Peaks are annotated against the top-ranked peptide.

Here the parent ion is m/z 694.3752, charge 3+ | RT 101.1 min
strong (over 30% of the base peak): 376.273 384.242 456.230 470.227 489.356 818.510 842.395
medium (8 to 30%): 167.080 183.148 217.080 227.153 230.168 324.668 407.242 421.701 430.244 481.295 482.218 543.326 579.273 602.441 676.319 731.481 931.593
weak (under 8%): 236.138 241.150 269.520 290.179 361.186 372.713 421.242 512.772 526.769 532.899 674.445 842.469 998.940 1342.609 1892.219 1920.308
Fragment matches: y1 (376.27), y2 (489.36), y3 (602.44), y4 (731.48), y5 (818.51), y6 (931.59), b2 (482.22), b3 (579.27), b4 (676.32), b2-H3PO4 (384.24), b3-H3PO4 (481.30), b6-H3PO4 (842.40), int SE (217.08), whole tag (230.17)
Proposed sequence: [TMT6plex]-AT[Phospho]PPPS[Phospho]PLLSELLK[TMT6plex] (0.99)
Modifications: a TMT 6/10/11-plex tag on the N-terminus, phosphorylation on T2, phosphorylation on S6 and a TMT 6/10/11-plex tag on K14
Formula: C84[13C]8H157N17[15N]2O30P2
Precursor mass error: +0.5 ppm
Matched intensity: 59%
Backbone bonds with an ion: 9 of 13
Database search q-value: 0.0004
Order not shown by the fragments: A1-T2, P5-L8

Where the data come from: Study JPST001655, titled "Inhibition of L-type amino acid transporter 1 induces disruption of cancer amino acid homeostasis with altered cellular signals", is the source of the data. Derived from Homo sapiens. Phosphoproteomics of three human biliary tract cancer cell lines treated briefly with the LAT1 inhibitor JPH203 versus untreated controls. Cells were treated for 15 or 30 minutes to find immediate phosphorylation signaling changes. Sample conditions: material: biliary tract cancer cells; strain: KKU-213; time: 30 min; extract: Fe(III)-IMAC phosphopeptide enrichment. Protease for the digest: trypsin. Which instrument? Q Exactive.